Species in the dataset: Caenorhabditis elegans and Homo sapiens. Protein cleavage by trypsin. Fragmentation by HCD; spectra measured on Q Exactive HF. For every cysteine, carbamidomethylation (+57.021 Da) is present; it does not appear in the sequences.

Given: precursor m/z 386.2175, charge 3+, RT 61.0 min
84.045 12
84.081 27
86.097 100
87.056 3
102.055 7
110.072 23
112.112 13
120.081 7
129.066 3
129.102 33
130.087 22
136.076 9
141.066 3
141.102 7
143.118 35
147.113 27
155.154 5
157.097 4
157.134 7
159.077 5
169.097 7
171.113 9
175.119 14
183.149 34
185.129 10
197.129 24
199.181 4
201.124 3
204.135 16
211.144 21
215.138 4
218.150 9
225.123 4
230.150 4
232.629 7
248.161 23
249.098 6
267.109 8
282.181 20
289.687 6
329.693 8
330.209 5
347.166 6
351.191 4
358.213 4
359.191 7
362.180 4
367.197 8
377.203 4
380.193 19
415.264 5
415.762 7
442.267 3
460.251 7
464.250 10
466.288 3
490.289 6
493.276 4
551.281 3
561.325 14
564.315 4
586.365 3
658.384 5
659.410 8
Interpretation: IEHILSPYGK (very high, 99%)
Modified residues: none
Calculated monoisotopic mass: 1155.6288 Da
Matched intensity: 46%
Backbone bonds with an ion: 7 of 9
Protein's organism: Caenorhabditis elegans
Measured neutral mass: 1155.631 Da
Fragment annotation:
84.045 12 imm(E-H2O)
84.081 27 imm(K-NH3)
86.097 100 imm(L/I)
87.056 3 ?
102.055 7 imm(E)
110.072 23 imm(H)
112.112 13 ?
120.081 7 ?
129.066 3 ?
129.102 33 y(1)-H2O+
130.087 22 y(1)-NH3+
136.076 9 imm(Y)
141.066 3 ?
141.102 7 ?
143.118 35 ?
147.113 27 y(1)+
155.154 5 ?
157.097 4 ?
157.134 7 ?
159.077 5 ?
169.097 7 ?
171.113 9 ?
175.119 14 ?
183.149 34 ?
185.129 10 ?
197.129 24 ?
199.181 4 ?
201.124 3 ?
204.135 16 y(2)+
211.144 21 ?
215.138 4 a(2)+
218.150 9 ?
225.123 4 b(2)-H2O+
230.150 4 ?
232.629 7 y(4)++
248.161 23 ?
249.098 6 ?
267.109 8 ?
282.181 20 ?
289.687 6 ?
329.693 8 ?
330.209 5 ?
347.166 6 ?
351.191 4 ?
358.213 4 ?
359.191 7 ?
362.180 4 b(3)-H2O+
367.197 8 y(3)+
377.203 4 ?
380.193 19 b(3)+
415.264 5 ?
415.762 7 ?
442.267 3 ?
460.251 7 ?
464.250 10 y(4)+
466.288 3 ?
490.289 6 ?
493.276 4 b(4)+
551.281 3 y(5)+
561.325 14 ?
564.315 4 ?
586.365 3 ?
658.384 5 ?
659.410 8 ?